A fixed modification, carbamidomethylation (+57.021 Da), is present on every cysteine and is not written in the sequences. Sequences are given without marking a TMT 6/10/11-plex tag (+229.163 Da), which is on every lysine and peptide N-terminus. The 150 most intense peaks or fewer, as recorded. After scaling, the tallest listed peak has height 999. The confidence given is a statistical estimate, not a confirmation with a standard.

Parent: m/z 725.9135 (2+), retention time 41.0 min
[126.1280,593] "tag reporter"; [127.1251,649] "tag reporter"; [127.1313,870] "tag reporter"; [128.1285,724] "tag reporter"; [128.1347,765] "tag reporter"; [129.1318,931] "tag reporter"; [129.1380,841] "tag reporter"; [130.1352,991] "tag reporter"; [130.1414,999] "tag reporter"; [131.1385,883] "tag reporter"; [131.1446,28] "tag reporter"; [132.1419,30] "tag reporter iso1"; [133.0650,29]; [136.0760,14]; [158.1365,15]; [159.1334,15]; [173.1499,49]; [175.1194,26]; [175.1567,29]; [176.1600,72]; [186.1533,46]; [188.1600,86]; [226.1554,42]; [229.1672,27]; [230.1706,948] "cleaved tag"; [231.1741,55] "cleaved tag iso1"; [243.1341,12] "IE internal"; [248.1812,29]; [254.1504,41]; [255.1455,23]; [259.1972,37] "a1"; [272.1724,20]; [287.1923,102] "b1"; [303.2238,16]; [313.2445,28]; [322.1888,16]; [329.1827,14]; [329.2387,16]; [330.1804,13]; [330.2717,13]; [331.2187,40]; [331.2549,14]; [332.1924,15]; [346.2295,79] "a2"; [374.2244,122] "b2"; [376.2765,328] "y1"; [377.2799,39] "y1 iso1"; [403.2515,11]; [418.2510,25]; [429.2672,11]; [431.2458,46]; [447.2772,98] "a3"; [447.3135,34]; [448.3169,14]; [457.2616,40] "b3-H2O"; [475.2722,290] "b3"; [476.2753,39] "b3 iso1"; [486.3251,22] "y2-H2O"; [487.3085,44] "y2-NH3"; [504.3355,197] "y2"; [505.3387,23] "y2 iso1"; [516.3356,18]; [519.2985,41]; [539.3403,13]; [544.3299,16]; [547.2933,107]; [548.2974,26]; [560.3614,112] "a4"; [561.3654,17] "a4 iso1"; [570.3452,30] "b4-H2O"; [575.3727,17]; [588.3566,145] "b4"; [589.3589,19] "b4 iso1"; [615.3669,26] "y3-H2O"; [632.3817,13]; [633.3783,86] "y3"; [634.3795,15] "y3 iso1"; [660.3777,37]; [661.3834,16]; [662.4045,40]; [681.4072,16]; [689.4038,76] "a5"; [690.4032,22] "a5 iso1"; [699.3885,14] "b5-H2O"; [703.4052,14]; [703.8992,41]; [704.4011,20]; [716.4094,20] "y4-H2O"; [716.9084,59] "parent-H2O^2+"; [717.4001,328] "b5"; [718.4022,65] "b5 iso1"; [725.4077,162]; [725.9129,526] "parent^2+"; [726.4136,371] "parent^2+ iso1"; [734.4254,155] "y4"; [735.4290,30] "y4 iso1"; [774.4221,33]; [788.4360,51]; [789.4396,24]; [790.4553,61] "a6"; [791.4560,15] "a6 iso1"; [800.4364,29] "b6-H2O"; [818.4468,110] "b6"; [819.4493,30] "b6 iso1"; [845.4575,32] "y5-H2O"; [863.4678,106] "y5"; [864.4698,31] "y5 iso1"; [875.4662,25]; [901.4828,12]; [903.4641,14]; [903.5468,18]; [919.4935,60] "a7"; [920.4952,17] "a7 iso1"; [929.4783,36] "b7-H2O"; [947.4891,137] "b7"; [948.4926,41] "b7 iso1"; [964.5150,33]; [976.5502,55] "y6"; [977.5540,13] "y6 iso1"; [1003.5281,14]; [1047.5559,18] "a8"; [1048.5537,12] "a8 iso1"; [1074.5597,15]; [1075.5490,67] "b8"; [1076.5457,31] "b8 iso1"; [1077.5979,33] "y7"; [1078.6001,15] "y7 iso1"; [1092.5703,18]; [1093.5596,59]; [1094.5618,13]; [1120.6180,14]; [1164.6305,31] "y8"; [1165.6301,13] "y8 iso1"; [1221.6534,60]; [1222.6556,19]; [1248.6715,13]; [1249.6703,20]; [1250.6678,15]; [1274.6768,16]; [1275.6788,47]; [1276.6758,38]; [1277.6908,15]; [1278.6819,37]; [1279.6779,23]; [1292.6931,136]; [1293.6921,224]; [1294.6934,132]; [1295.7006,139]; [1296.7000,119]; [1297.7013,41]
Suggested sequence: GSTIETEQK
How sure: 0.99
Lower-ranked matches: none found
Bonds covered: 8 of 8; Organism: Mus musculus; Neutral mass: 1449.812 Da
Likely co-fragmented peptide: TSEIQSQAK (2+, m/z 725.42): b2 418.2510, y2 447.3135, b3 547.2933, y3 575.3727, b4 660.3777, y4 662.4045, b5 788.4360, b6 875.4662, y6 903.5468, b7 1003.5281, b8 1074.5597

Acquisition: Sample source (organism): Mus musculus. Experimental condition: material: spinal cord, Triton X-100 insoluble fraction; extract: 0.5% Triton X-100 insoluble fraction. Proteins were cut into peptides with trypsin. Acquisition was done on Orbitrap Fusion Lumos.